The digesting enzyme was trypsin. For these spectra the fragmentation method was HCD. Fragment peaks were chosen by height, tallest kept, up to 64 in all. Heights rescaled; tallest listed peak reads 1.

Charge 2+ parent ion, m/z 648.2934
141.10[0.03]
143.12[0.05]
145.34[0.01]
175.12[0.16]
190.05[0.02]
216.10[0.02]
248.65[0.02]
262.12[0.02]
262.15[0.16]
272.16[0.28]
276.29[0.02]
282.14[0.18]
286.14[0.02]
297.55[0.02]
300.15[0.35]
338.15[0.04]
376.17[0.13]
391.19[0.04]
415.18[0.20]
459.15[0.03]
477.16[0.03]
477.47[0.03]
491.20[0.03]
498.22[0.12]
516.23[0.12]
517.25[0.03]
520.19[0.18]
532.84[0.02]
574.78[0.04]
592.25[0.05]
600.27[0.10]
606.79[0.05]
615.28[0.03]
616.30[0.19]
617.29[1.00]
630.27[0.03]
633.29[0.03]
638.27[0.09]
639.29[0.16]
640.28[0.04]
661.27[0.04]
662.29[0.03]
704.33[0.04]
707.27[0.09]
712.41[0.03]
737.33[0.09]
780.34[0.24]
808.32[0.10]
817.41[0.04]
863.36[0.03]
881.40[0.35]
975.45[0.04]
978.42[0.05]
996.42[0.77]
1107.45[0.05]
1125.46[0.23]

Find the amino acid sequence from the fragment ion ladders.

Precursor record: m/z 648.2934 | charge 2+ | neutral mass 1294.572 Da.

y series, C-terminal end first, starting from the mass of water plus a proton (19.018):
y1 175.12: +156.10 = R
y2 262.15: +87.03 = S
y3 391.19: +129.04 = E
y5 617.29: +226.10 = a gap (could be E + P, in either order)
y6 780.34: +163.05 = Y
y7 881.40: +101.06 = T
y8 996.42: +115.02 = D
y9 1125.46: +129.04 = E
Remainder from the last y ion to MH+: 170.12 = a gap (could be A + V, or G + L/I, in either order)

b series, read from the N-terminus, beginning at a proton (1.007):
b ion 300.15: +299.14 = a stretch that the mass alone does not identify
b ion 415.18: +115.03 = D
b ion 516.23: +101.05 = T

The steps fix [170.12]EDTY[226.10]ESR, where a mass stands for residues that they leave open.

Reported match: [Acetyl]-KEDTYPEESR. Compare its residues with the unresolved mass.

Gap 170.12 -> [Acetyl]-K (170.106)
Gap 226.10 -> PE (226.095)
Whole peptide: calculated 1294.568 Da, measured 1294.572.

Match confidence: high
Annotation: {"143.12": "a1", "175.12": "y1", "262.15": "y2", "272.16": "a2", "282.14": "b2-18", "300.15": "b2", "391.19": "y3", "415.18": "b3", "498.22": "b4-18", "516.23": "b4", "617.29": "y5", "639.29": "parent-18^2+", "780.34": "y6", "881.40": "y7", "996.42": "y8", "1107.45": "y9-18", "1125.46": "y9"}